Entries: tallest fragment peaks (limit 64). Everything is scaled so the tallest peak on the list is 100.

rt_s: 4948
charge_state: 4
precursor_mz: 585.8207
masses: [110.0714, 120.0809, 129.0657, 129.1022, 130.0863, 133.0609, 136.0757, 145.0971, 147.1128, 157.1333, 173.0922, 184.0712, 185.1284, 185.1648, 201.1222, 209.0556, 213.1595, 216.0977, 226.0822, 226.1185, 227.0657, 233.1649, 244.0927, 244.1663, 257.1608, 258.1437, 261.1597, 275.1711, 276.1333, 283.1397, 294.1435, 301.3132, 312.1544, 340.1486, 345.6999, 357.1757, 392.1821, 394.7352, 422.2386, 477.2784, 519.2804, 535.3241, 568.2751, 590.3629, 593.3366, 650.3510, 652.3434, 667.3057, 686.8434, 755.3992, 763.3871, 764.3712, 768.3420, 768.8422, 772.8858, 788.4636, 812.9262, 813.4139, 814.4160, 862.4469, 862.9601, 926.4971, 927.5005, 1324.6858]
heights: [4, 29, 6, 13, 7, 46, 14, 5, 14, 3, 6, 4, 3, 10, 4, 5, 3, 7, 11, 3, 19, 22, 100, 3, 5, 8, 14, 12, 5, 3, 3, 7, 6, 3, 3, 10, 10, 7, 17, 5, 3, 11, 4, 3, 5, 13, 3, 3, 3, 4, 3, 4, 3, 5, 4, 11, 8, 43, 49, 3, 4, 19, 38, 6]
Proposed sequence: LFIATAVDGKPEYFPTISSRK, 0.90
Mods: none
Elemental formula: C109H170N26O31
Calculated monoisotopic mass: 2339.2525 Da
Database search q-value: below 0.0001
Protein match: Plexin-A4 (Plxna4, Q80UG2)
Order taken from the database: L1-F2, I3-A6, D8-K10, P11-F14, P15-T16, S18-R20
Ion assignments:
120.0809,Imm-F
129.1022,y1-H2O
130.0863,y1-NH3
136.0757,Imm-Y
147.1128,y1
233.1649,a2
261.1597,b2
394.7352,y7++
477.2784,y4
590.3629,y5
788.4636,y7
812.9262,y14++
862.4469,y15++
1324.6858,y11
Further peaks fit a co-eluting peptide: DQIYDIFQK, 2+, precursor 585.29. Ions: b2 244.0927, y2 275.1711, b3 357.1757, y3 422.2386, y4 535.3241, y5 650.3510, y6 813.4139, y7 926.4971

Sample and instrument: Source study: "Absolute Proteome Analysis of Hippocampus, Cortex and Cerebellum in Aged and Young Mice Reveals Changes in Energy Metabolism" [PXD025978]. Source organism: Mus musculus. Recorded for this sample: strain: C57BL/10J; extract: SDS lysate, MED FASP LysC and trypsin digest. Protease for the digest: trypsin. The instrument was Q Exactive HF, and the fragmentation method was HCD.